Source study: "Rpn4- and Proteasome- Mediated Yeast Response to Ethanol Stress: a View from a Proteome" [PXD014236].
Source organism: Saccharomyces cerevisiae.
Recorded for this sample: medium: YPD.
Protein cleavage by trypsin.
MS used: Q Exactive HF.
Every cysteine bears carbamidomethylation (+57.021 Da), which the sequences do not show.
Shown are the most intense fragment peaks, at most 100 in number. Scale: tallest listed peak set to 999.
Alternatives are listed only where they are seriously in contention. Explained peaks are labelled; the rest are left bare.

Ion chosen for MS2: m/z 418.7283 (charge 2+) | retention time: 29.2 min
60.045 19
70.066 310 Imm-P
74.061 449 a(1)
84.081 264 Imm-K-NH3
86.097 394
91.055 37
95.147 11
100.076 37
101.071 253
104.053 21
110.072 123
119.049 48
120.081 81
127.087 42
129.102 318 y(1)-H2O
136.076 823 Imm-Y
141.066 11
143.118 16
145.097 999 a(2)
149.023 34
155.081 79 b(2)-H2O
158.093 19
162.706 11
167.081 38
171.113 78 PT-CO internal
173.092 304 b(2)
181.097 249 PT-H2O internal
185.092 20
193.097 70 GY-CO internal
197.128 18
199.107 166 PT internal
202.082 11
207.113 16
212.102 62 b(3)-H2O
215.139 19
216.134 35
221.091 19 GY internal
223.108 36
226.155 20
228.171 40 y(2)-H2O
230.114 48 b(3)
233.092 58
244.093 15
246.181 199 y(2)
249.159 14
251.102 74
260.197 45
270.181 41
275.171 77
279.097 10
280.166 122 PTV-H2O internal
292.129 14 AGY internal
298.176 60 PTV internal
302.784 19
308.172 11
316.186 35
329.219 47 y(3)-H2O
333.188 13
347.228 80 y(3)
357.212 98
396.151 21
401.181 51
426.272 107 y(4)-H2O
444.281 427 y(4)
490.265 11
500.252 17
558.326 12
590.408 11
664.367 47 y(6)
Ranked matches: {"TAGYPTVK": "secure"}
Modifications: none
Error: -2.3 ppm
Backbone bonds with an ion: 5 of 7
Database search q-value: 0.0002
From protein: Tryptophan synthase (TRP5, P00931)
Organism: Saccharomyces cerevisiae
Termini: one end was not made by the enzyme
Residues whose order the peaks leave open: T1-A2, V7-K8